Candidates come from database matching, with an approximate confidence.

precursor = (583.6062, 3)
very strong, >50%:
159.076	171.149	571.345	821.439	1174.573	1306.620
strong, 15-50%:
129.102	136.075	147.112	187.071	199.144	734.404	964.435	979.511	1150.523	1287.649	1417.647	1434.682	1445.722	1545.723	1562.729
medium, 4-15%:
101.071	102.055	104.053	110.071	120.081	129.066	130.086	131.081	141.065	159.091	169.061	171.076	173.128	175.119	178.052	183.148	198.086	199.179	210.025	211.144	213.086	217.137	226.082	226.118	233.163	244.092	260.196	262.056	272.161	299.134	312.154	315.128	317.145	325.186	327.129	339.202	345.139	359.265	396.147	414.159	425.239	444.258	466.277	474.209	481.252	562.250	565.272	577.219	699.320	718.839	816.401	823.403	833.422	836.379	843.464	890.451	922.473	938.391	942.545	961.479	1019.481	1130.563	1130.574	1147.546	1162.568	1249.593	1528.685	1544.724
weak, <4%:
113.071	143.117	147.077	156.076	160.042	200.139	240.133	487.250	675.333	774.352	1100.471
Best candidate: DAQQGVMELREEGMR
Probability correct: 0.99
PTMs: none; Formula: C69H117N23O26S2; Monoisotopic mass: 1747.7982 Da; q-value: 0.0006; Neutral mass: 1747.797 Da; Order not fixed by the main ion series: D1-A2, L9-M14
Marked peaks: 175.119 = y1 | 890.451 = y7 | 1019.481 = y8 | 1150.523 = y9 | 1249.593 = y10 | 1306.620 = y11 | 1434.682 = y12 | 1562.729 = y13 | 187.071 = b2 | 315.128 = b3 | 474.209 = y4-H2O | 1417.647 = y12-NH3 | 1544.724 = y13-H2O | 1545.723 = y13-NH3 | 169.061 = b2-H2O | 159.076 = a2 | 101.071 = imm. Q | 102.055 = imm. E | 104.053 = imm. M

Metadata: Peptides were produced with trypsin as the protease. These are deconvoluted peaks, so an ion of higher charge, the precursor included, can appear at its 1+ m/z.